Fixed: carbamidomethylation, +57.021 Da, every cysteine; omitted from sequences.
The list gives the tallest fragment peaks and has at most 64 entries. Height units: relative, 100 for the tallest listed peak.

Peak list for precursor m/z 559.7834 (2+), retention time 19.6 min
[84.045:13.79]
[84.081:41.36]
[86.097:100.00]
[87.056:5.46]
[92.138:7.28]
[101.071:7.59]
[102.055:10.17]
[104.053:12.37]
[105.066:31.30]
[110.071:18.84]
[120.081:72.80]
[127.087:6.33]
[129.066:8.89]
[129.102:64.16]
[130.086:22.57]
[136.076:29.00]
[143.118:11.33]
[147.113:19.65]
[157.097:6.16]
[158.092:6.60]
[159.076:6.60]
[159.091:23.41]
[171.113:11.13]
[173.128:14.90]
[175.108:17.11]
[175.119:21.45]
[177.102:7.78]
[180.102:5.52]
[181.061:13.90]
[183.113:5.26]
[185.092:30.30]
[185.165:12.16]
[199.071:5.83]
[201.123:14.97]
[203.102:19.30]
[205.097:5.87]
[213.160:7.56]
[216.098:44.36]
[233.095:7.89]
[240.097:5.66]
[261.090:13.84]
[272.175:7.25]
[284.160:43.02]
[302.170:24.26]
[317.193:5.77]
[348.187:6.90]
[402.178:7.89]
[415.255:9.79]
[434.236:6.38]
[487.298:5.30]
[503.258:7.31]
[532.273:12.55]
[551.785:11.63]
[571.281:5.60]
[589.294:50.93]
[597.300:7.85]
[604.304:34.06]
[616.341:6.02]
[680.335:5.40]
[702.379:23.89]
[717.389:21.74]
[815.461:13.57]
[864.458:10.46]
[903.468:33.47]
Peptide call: SQWITGEAAR, firm
Molecular formula: C48H75N15O16 | Theoretical neutral mass: 1117.5516 Da | Mass error: +0.6 ppm | Share of listed intensity explained: 30% | Order taken from the database: S1-Q2, G6-E7
Assigned peaks: y_1 175.119, y_3 317.193, y_5 503.258, y_6 604.304, y_7 717.389, y_8 903.468, b_2 216.098, b_3 402.178, y_1-NH3 158.092, b_2-NH3 199.071, imm. E-H2O 84.045, imm. L/I 86.097, imm. Q 101.071, imm. E 102.055, imm. W 159.091

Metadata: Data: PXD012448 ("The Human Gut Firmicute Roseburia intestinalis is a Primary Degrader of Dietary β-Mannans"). The sample originates from Roseburia intestinalis L1-82. Conditions of this sample: strain: L1-82; genome: PRJNA30005; medium: YCFA with 0.5% glucose; time: mid-exponential phase. Protease used: trypsin. Mass spectrometer Q Exactive, fragmentation HCD.